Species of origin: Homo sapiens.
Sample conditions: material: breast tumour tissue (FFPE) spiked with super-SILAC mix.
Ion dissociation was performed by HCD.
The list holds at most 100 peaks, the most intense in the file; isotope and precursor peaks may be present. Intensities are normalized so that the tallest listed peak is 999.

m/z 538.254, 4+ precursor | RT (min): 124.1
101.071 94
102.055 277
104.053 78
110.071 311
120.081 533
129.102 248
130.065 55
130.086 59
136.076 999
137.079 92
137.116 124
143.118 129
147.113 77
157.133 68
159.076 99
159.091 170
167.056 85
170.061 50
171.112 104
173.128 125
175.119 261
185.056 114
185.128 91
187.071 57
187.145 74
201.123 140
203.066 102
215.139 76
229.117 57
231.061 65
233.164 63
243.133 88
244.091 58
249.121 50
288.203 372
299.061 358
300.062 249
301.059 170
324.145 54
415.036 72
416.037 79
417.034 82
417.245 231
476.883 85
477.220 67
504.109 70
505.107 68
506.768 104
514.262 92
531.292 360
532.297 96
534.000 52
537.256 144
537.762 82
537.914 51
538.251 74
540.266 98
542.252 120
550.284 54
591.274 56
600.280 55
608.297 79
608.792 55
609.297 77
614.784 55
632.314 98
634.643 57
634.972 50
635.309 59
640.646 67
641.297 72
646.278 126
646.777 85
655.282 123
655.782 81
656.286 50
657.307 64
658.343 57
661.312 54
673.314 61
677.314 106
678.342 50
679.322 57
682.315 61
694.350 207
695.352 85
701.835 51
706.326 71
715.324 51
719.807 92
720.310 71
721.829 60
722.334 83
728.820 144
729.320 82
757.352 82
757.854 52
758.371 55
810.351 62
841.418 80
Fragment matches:
ion	m/z
y_1 +R	175.119
y_2 +L	288.203
y_3 +E	417.245
y_4 +N	531.292
y_5 +Y	694.350
y_6 +F	841.418
y_8 2+ +HT	540.266
y_10 2+ +WH	701.835
y_11 2+ +I	758.371
y_14 3+ +M(+15.99)EK	640.646
b_2 +DD	231.061
b_10 2+	655.282
b_11 2+ +F	728.820
b_12 2+ +Y	810.351
y_4-NH3	514.262
y_9-NH3 2+	600.280
b_10-H2O 2+	646.278
b_11-H2O 2+	719.807
a_2	203.066
precursor 4+	538.251
int. EL-CO	215.139
int. EL	243.133
int. NE	244.091
int. TF	249.121
int. WH	324.145
Imm-E	102.055
Imm-M	104.053
Imm-H	110.071
Imm-F	120.081
Imm-Y	136.076
Imm-W	159.091
Imm-Y 13C	137.079
y_4 13C	532.297
b_10-H2O 2+ 13C	646.777
b_10 2+ 13C	655.782
b_10 2+ 13C2	656.286
y_5 13C	695.352
b_11-H2O 2+ 13C	720.310
b_11 2+ 13C	729.320
Peptide: DDM(+15.99)EKIWHHTFYNELR (0.99)
Mods: oxidation on M3 | Molecular formula: C96H136N26O29S | Cleavages seen: 10 of 15 | Order not fixed by the main ion series: M3-K5, W7-H8, H9-T10